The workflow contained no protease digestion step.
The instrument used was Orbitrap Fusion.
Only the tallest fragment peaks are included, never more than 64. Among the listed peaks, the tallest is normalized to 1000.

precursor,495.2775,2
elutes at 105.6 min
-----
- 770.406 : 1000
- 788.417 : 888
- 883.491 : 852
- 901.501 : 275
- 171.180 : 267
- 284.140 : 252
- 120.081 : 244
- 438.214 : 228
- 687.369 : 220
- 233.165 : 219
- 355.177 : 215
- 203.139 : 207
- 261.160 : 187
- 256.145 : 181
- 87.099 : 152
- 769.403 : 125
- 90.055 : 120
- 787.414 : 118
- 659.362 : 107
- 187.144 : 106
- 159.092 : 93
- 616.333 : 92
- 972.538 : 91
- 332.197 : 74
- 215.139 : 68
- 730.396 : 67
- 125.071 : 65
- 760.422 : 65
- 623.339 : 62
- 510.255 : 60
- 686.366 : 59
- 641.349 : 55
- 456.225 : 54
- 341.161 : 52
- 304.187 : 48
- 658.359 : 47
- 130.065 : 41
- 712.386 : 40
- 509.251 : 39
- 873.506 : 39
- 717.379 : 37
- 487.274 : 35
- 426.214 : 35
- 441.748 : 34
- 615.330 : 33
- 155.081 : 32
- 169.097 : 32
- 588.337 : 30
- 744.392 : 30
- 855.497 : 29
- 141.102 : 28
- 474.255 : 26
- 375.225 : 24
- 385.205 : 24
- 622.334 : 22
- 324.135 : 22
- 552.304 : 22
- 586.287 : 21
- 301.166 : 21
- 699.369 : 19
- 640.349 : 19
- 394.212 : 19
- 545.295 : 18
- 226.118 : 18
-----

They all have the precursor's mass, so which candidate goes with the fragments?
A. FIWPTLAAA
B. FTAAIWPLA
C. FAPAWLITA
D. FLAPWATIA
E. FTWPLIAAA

The peptide is FLAPWATIA (D).

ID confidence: confident, 99%
Assigned peaks:
  90.06 y_1+
  203.14 y_2+
  304.19 y_3+
  375.23 y_4+
  658.36 y_6+
  261.16 b_2+
  332.20 b_3+
  615.33 b_5+
  686.37 b_6+
  787.41 b_7+
  640.35 y_6-H2O+
  769.40 b_7-H2O+
  233.17 a_2+
  355.18 internal APW
  426.21 internal APWA
  456.23 internal PWAT
  120.08 immonium F
  159.09 immonium W